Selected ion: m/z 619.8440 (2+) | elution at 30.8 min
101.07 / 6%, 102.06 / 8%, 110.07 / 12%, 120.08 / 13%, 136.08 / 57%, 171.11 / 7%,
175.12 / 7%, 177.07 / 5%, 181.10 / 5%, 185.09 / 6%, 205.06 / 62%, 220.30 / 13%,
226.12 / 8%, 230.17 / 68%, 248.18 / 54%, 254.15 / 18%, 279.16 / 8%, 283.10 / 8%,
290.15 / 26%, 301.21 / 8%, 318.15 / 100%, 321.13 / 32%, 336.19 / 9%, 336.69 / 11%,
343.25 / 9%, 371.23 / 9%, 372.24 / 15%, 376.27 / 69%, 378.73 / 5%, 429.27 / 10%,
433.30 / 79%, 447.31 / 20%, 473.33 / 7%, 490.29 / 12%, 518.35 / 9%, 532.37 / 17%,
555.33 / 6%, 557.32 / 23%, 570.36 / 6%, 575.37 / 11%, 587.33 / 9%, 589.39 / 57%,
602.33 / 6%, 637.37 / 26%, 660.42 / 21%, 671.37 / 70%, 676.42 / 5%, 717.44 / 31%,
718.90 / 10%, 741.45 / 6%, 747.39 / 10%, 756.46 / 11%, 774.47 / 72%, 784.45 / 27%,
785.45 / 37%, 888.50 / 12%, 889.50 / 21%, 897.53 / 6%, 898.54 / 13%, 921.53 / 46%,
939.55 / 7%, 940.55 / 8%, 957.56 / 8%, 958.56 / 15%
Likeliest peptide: M(+15.99)GLFGGAGVGK(+229.16)
Confidence: high
Modified residues: oxidation on M1 and a TMT 6/10/11-plex tag on K11; Chemical formula: C52[13C]4H92N13[15N]O15S; Matched intensity: 50%; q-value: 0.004; Order taken from the database: M1-G2
Explained peaks: 318.15 (b3) | 433.30 (y2) | 774.47 (y7) | 376.27 (y1) | 230.17 (cleaved tag) | 205.06 (b2) | 589.39 (y4) | 921.53 (y8) | 717.44 (y6) | 290.15 (a3) | 660.42 (y5) | 254.15 (b3-CH4SO) | 532.37 (y3) | 120.08 (immonium F) | 171.11 (int GL) | 177.07 (a2)

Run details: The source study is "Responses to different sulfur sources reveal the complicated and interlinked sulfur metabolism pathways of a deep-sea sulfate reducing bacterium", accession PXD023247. Species: Oceanidesulfovibrio marinus. Recorded for this sample: run type: fraction series; strain: CS1; material: cells. Proteolytic enzyme: trypsin. Mass spectrometer: Q Exactive Plus. Fragmentation method: HCD.